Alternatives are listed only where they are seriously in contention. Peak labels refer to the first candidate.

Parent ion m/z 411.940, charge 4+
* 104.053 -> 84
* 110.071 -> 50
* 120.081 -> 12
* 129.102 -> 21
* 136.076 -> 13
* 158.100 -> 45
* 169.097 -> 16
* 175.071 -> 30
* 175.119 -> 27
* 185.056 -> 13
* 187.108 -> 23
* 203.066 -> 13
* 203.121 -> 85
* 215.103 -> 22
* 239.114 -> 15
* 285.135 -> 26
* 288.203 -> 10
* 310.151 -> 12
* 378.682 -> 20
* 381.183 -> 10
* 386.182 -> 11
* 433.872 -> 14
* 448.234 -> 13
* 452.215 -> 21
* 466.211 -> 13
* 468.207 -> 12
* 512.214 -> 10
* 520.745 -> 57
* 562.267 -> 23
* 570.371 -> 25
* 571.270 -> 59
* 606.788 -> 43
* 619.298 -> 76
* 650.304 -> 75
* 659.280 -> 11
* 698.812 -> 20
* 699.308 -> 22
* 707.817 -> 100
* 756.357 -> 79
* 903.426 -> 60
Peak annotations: immonium M = 104.053; immonium H = 110.071; immonium F = 120.081; internal DS-CO = 175.071; y1 = 175.119; internal DS-H2O = 185.056; internal VD-CO = 187.108; internal DS = 203.066; a2 = 203.121; internal VD = 215.103; internal TH = 239.114; internal HF = 285.135; y2 = 288.203; y5++ = 310.151; y6++ = 378.682; y9+++ = 381.183; internal THF = 386.182; y11+++ = 433.872; y3 = 448.234; y7++ = 452.215; y8++ = 520.745; y9++ = 571.270; y10++ = 606.788; y5 = 619.298; y11++ = 650.304; y12-H2O++ = 698.812; y12-NH3++ = 699.308; y12++ = 707.817; y6 = 756.357; y7 = 903.426
Peptide: MVDSATHFHGNC[+57.0215]LR
Est. probability: 99%
Modifications: carbamidomethylation on C12
Formula: C68H105N23O21S2
Calculated mass: 1643.7297 Da
Share of listed intensity explained: 85%
Precursor neutral mass: 1643.731 Da
Residues whose order the peaks leave open: M1-V2, G10-N11

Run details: The sample: run type: standard; material: synthetic tryptic peptide pool. MS instrument: Orbitrap Fusion ETD | fragmentation: HCD. Origin: chemical peptide synthesis.